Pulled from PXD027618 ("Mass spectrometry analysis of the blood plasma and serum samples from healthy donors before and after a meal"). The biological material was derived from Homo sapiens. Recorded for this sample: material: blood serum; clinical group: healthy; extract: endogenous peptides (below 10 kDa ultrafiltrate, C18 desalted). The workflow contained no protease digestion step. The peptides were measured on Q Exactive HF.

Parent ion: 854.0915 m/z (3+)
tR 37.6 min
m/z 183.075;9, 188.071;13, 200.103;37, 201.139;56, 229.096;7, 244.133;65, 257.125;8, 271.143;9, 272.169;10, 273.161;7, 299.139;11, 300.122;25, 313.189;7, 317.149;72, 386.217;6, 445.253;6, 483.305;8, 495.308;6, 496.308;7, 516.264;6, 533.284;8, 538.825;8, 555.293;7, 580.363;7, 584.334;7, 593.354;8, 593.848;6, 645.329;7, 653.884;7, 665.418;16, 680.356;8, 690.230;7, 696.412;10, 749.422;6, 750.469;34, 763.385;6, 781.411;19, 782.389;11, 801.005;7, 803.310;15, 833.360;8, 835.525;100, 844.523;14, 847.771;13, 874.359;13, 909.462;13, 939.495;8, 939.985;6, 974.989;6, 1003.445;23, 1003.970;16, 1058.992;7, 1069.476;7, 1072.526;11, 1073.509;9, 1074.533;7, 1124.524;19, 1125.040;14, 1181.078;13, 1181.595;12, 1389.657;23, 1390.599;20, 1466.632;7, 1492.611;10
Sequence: AQINQGESITHALKHVSDDMKTH [high]
Modifications: none; Matched intensity: 14%; Backbone bonds with an ion: 8 of 22; Species: Homo sapiens; Neutral mass: 2559.253 Da; Residues the ladder does not order: A1-Q2, N4-Q5, E7-K14, H15-V16, S17-D19, M20-K21, T22-H23
Peak annotations:
m/z 183.075;9 = b2-NH3+, 188.071;13 = ?, 200.103;37 = b2+, 201.139;56 = ?, 229.096;7 = ?, 244.133;65 = ?, 257.125;8 = y2+, 271.143;9 = ?, 272.169;10 = ?, 273.161;7 = ?, 299.139;11 = ?, 300.122;25 = ?, 313.189;7 = b3+, 317.149;72 = ?, 386.217;6 = ?, 445.253;6 = ?, 483.305;8 = ?, 495.308;6 = ?, 496.308;7 = ?, 516.264;6 = y4+, 533.284;8 = ?, 538.825;8 = ?, 555.293;7 = b5+, 580.363;7 = ?, 584.334;7 = ?, 593.354;8 = ?, 593.848;6 = ?, 645.329;7 = ?, 653.884;7 = ?, 665.418;16 = ?, 680.356;8 = ?, 690.230;7 = ?, 696.412;10 = ?, 749.422;6 = ?, 750.469;34 = ?, 763.385;6 = ?, 781.411;19 = ?, 782.389;11 = ?, 801.005;7 = ?, 803.310;15 = ?, 833.360;8 = y7+, 835.525;100 = ?, 844.523;14 = ?, 847.771;13 = ?, 874.359;13 = ?, 909.462;13 = ?, 939.495;8 = ?, 939.985;6 = ?, 974.989;6 = y17++, 1003.445;23 = ?, 1003.970;16 = ?, 1058.992;7 = y19-NH3++, 1069.476;7 = y9+, 1072.526;11 = ?, 1073.509;9 = ?, 1074.533;7 = ?, 1124.524;19 = y20++, 1125.040;14 = ?, 1181.078;13 = y21++, 1181.595;12 = ?, 1389.657;23 = ?, 1390.599;20 = ?, 1466.632;7 = ?, 1492.611;10 = ?